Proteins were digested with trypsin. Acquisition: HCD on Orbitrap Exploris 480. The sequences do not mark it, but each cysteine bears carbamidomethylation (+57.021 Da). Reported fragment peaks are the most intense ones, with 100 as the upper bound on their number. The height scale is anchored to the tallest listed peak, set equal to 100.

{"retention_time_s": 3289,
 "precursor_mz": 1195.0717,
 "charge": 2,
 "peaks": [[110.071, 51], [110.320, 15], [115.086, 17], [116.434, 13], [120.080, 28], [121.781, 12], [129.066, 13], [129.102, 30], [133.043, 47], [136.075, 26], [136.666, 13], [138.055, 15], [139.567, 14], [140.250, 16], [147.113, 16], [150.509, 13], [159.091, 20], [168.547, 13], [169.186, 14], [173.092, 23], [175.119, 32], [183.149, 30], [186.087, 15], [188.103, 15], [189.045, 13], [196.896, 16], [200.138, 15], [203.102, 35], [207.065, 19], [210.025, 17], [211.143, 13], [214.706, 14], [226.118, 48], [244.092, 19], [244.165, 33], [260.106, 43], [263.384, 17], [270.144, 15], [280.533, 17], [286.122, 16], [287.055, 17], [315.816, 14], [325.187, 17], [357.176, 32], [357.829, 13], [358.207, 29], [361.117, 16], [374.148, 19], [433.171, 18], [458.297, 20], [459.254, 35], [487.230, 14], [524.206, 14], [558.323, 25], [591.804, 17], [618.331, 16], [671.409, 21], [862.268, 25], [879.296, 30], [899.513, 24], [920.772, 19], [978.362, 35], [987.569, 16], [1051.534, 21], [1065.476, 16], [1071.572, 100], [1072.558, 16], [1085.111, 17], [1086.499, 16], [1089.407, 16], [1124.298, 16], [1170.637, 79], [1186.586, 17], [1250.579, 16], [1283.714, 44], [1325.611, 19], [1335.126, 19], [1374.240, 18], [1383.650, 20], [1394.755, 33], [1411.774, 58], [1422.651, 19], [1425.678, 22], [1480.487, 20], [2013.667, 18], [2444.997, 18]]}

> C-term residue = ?
Lysine, written K.

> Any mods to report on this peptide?
None to report.

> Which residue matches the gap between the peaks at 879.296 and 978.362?
The two peaks differ by 99.066; this matches valine (V), residue mass 99.068.

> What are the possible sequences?
1) MTAECGDNVQIVGDDLLVTNPK | 99%

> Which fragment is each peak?
1071.572 y10
1170.637 y11
1411.774 y13
133.043 C(cam) immonium
1283.714 y12
978.362 b9
459.254 y4
1394.755 y13-NH3
244.165 y2
879.296 b8
129.102 y1-H2O
358.207 y3
558.323 y5
862.268 b8-NH3
899.513 y8
671.409 y6
433.171 b4
286.122 b3-H2O
147.113 y1
1089.407 b10-NH3
361.117 internal AEC

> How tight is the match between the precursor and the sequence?
The computed m/z is 1195.0723; the error is therefore -0.5 ppm.